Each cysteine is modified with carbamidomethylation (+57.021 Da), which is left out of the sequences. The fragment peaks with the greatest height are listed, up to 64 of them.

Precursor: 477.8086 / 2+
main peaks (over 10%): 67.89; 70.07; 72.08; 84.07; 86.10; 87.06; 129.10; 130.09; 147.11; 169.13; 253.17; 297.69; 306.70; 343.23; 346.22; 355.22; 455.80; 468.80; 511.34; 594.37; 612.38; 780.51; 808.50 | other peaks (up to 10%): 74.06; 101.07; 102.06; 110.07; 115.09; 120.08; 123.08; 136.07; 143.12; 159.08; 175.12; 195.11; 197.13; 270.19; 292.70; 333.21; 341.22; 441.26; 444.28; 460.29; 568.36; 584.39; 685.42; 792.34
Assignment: LRIQTPVK
Estimated confidence: fairly high, 95%
Elemental formula: C43H79N13O11
Theoretical neutral mass: 953.6022 Da
Precursor error: +0.5 ppm
Share of listed intensity explained: 81%
Observed mass: 953.603 Da
Residues the ladder does not order: L1-R2, I3-Q4
Ion assignments: 147.11 -> y1; 343.23 -> y3; 444.28 -> y4; 685.42 -> y6; 270.19 -> b2; 511.34 -> b4; 612.38 -> b5; 306.70 -> b5^2; 355.22 -> b6^2; 808.50 -> b7; 129.10 -> y1-H2O; 130.09 -> y1-NH3; 253.17 -> b2-NH3; 594.37 -> b5-H2O; 297.69 -> b5-H2O^2; 346.22 -> b6-H2O^2; 584.39 -> a5; 780.51 -> a7; 468.80 -> p-H2O^2; 169.13 -> int PV-CO; 197.13 -> int PV; 70.07 -> P immonium; 72.08 -> V immonium; 74.06 -> T immonium; 86.10 -> L/I immonium; 101.07 -> Q immonium

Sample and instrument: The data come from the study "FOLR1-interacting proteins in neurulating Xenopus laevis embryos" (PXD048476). Organism of origin: Xenopus laevis. The enzyme used for digestion was trypsin. These spectra were measured on Q Exactive.